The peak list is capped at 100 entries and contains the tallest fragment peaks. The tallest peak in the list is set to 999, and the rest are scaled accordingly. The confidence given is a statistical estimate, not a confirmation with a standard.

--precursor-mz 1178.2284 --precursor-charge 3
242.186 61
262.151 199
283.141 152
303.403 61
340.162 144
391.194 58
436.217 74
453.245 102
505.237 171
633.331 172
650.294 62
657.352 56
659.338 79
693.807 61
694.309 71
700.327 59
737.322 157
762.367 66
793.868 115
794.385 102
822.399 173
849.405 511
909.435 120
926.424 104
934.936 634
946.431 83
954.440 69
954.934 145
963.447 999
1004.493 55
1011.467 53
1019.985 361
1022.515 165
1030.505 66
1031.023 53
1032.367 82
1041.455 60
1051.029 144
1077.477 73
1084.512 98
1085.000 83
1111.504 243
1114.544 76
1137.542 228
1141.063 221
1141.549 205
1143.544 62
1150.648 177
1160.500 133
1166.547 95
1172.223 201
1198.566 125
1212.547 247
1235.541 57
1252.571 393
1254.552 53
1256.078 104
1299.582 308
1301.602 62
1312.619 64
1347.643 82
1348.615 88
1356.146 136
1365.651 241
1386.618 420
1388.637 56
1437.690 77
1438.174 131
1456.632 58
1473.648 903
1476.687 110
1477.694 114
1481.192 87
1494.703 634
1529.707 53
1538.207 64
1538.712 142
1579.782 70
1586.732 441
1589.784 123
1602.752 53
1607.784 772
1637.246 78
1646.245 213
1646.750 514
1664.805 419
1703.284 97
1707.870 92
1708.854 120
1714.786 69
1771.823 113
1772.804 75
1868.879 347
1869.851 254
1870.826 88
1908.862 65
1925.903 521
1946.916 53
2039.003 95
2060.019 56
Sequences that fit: {"KISENSYSLDDLEIGPGQLSSSTFDSEKNESR": 0.99}
Chemical formula: C148H234N40O60
Calculated monoisotopic mass: 3531.6489 Da
Share of listed intensity explained: 83%
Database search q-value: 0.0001
Taxon: Homo sapiens
Precursor neutral mass: 3531.663 Da
Ions assigned: 963.447 is y18(2+), 1473.648 is y13, 1607.784 is b14, 1494.703 is b13, 934.936 is y17(2+), 1925.903 is y18, 1646.750 is y30(2+) isotope, 849.405 is y7, 1586.732 is y14, 1386.618 is y12, 1664.805 is b15, 1252.571 is b11, 1019.985 is y19(2+), 1868.879 is y17, 1299.582 is y11, 1212.547 is y10, 1111.504 is y9, 1365.651 is b12, 1137.542 is b10, 1141.063 is y21(2+), 1646.245 is y30(2+), 1172.223 is precursor-H2O(3+), 262.151 is y2, 822.399 is b7, 633.331 is y5, 505.237 is y4, 1022.515 is b9, 737.322 is y13(2+), 283.141 is int(PGQ), 954.934 is y18-NH3(2+), 340.162 is int(GPGQ), 1538.712 is y28(2+) isotope, 1356.146 is y25(2+), 1198.566 is y22(2+), 1589.784 is b14-H2O, 909.435 is b8, 793.868 is y14(2+), 1477.694 is b13-H2O isotope, 1771.823 is y16, 1476.687 is b13-H2O, 926.424 is y17-NH3(2+), 1256.078 is y23(2+), 1084.512 is y20(2+), 1348.615 is b12-NH3, 1481.192 is y27(2+), 946.431 is y8-H2O, 1347.643 is b12-H2O, 659.338 is b6, 1637.246 is y30-H2O(2+), 694.309 is y12(2+) isotope, 1579.782 is a14, 1714.786 is y15, 954.440 is y18-H2O(2+), 1030.505 is b19(2+), 762.367 is y6, 1908.862 is y18-NH3, 1538.207 is y28(2+), 1312.619 is y24(2+), 650.294 is y11(2+), 693.807 is y12(2+), 242.186 is b2, 1456.632 is y13-NH3, 391.194 is y3, 1235.541 is b11-NH3, 2060.019 is b19, 1946.916 is b18, 1529.707 is y28-NH3(2+), 1011.467 is y19-NH3(2+)

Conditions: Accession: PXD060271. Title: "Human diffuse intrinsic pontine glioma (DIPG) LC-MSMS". Organism(s): Homo sapiens. Experimental condition: material: cells; extract: anti-Flag immunoprecipitation. The peptides come from proteins digested with trypsin. The instrument in this experiment was Q Exactive HF; ions were fragmented by HCD.